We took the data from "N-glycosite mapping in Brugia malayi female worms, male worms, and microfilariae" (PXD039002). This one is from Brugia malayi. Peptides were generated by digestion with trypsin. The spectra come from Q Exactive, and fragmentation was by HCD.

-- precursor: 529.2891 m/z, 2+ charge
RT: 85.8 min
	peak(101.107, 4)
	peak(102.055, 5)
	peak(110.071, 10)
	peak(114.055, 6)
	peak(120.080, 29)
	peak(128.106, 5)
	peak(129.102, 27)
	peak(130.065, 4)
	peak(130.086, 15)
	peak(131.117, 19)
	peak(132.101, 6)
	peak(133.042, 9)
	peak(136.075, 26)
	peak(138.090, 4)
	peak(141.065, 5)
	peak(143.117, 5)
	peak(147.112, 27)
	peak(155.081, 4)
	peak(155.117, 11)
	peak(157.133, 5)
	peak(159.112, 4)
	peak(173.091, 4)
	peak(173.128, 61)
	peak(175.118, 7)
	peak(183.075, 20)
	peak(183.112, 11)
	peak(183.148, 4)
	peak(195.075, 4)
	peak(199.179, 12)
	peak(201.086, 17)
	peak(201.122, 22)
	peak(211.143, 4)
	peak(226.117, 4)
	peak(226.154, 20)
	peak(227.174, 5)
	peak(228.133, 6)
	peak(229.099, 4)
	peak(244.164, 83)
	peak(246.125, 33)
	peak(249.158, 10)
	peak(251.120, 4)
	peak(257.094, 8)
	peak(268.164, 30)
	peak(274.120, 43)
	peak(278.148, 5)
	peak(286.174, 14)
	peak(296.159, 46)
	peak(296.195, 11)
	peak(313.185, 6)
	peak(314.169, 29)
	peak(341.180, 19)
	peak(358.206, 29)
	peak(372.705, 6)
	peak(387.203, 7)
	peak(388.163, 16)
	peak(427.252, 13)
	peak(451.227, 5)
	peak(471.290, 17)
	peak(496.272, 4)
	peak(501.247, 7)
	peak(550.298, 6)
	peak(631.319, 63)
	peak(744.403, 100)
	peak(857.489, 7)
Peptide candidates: {"(ac)-ASILC(cam)LNPK": "99%"}
Formula: C46H80N12O14S; Calculated mass: 1056.5638 Da; Mass error: -0.1 ppm; Matched intensity: 76%; Bonds covered: 8 of 8; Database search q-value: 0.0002; From protein: BMA-CCT-6, isoform a (bma-cct-6, A0A0K0IYN9); Protein positions: 2-10
Matched peaks: 147.112 (y1), 244.164 (y2), 358.206 (y3), 471.290 (y4), 631.319 (y5), 744.403 (y6), 372.705 (y6 2+), 857.489 (y7), 114.055 (b1), 201.086 (b2), 314.169 (b3), 427.252 (b4), 129.102 (y1-H2O), 130.086 (y1-NH3), 226.154 (y2-H2O), 341.180 (y3-NH3), 183.075 (b2-H2O), 296.159 (b3-H2O), 173.091 (a2), 286.174 (a3), 173.128 (SI-CO internal), 183.112 (SI-H2O internal), 199.179 (IL-CO internal), 201.122 (SI internal), 227.174 (IL internal), 228.133 (LN internal), 246.125 (LC(cam)-CO internal), 274.120 (LC(cam) internal), 387.203 (ILC(cam) internal), 388.163 (C(cam)LN internal), 501.247 (LC(cam)LN internal), 101.107 (Imm-K), 133.042 (Imm-C(cam))